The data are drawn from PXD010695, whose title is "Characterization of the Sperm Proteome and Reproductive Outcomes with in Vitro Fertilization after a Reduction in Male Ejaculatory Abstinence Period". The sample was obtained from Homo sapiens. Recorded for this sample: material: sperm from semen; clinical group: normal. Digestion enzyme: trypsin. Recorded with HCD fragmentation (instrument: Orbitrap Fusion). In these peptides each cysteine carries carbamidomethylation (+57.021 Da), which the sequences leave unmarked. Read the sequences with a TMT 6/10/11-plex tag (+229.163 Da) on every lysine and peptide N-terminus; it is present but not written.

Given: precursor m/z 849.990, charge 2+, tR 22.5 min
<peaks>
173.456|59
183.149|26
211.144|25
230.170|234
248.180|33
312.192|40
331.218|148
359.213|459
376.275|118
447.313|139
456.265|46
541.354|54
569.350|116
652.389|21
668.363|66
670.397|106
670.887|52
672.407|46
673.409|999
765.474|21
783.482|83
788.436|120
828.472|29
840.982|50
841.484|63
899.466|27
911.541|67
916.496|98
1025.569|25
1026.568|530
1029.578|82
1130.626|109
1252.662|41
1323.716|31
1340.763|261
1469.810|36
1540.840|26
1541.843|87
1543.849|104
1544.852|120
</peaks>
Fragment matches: 376.28 = y1; 447.31 = y2; 673.41 = y4; 788.44 = y5; 916.50 = y6; 1029.58 = y7; 1130.63 = y8; 1340.76 = y10; 670.89 = y10^2; 359.21 = b1; 456.27 = b2; 569.35 = b3; 670.40 = b4; 783.48 = b5; 911.54 = b6; 1026.57 = b7; 1252.66 = b9; 899.47 = y6-NH3; 652.39 = b4-H2O; 765.47 = b5-H2O; 331.22 = a1; 541.35 = a3; 840.98 = precursor-H2O^2; 183.15 = int. PI-CO; 211.14 = int. PI; 312.19 = int. PIT; 668.36 = int. PITLQD; 230.17 = tag ion; 841.48 = precursor-H2O^2 iso1
Suggested sequence: EPITLQDPEAK, probability 0.99
Modifications: only the fixed ones
Elemental formula: C70[13C]8H129N15[15N]2O24
Share of listed intensity explained: 88%
Bond coverage: 9 of 10
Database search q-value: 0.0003
From protein: NADH-cytochrome b5 reductase 2 (CYB5R2, Q6BCY4)
Species: Homo sapiens
Residues whose order the peaks leave open: P8-E9